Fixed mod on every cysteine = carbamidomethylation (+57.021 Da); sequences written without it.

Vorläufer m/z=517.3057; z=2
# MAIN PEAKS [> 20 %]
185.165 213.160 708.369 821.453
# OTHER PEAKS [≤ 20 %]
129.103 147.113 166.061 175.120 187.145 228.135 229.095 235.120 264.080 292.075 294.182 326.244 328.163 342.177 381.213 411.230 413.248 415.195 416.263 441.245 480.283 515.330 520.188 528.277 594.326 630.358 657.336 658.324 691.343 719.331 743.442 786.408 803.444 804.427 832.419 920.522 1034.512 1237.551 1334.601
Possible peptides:
1. LVLNNVSFK (99%)
Mods: none; Elemental formula: C48H80N12O13; Monoisotopic mass: 1032.5968 Da; Precursor error: +0.1 ppm; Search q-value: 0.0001; Measured neutral mass: 1032.597 Da; Order not shown by the fragments: none
Marked peaks: y1 147.113; y2 294.182; y3 381.213; y4 480.283; y5 594.326; y6 708.369; y7 821.453; y7++ 411.230; y8 920.522; b2 213.160; b3 326.244; y1-H2O 129.103; y6-NH3 691.343; y7-H2O 803.444; y7-NH3 804.427; a2 185.165; int. LN 228.135; int. NN 229.095; int. NNV 328.163; int. LNN 342.177; int. NNVS 415.195; int. VLNN 441.245

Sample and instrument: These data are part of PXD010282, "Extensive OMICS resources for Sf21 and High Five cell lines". Species in the dataset: Spodoptera frugiperda and Trichoplusia ni. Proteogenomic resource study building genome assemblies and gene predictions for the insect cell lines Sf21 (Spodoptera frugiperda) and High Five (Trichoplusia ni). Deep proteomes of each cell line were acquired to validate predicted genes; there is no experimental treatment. Sample details: strain: High Five; material: cells; extract: tryptic peptides, high pH reversed-phase prefractionated; method: MaxQuant Andromeda peak list, HCD FTMS. Proteolytic enzyme: trypsin. Note that fragments of known charge are reported as if singly charged.